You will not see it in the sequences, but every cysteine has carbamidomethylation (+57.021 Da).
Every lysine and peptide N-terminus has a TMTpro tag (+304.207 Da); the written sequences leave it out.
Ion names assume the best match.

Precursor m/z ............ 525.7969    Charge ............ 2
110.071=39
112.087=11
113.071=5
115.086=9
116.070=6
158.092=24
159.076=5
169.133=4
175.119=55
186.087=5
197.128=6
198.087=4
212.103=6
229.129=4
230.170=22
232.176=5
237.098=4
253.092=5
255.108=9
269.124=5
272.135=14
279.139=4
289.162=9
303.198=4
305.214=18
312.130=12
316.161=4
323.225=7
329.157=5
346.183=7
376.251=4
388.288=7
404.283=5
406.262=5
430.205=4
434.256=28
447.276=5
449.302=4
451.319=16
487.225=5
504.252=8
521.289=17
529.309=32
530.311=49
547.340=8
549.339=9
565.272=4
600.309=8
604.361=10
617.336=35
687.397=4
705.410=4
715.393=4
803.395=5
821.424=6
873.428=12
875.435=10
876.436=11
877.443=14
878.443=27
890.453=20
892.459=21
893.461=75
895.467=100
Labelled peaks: 175.119 [y1], 617.336 [y6], 434.256 [b1], 158.092 [y1-NH3], 305.214 [tag ion], 272.135 [y2-NH3], 112.087 [immonium R-NH3], 604.361 [b3], 289.162 [y2], 504.252 [y5], 547.340 [b2], 600.309 [y6-NH3], 346.183 [y3], 329.157 [y3-NH3], 487.225 [y5-NH3], 406.262 [a1], 705.410 [b4], 430.205 [y4-NH3], 687.397 [b4-H2O]
Likeliest peptide: ELGTGNR
Assignment confidence: almost certain
PTMs: only the fixed ones
Calculated monoisotopic mass: 1049.5790 Da
Error: +0.2 ppm
Intensity explained: 29%
Bond coverage: 6 of 6
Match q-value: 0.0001
Taxon: Mus musculus
Order taken from the database: none

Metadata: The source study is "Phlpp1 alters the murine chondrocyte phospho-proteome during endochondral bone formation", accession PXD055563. Organism of origin: Mus musculus. Sample conditions: material: chondrocytes; extract: total protein (unenriched); fraction: 07. Protein digestion was performed with trypsin. Instrument = Orbitrap Fusion Lumos.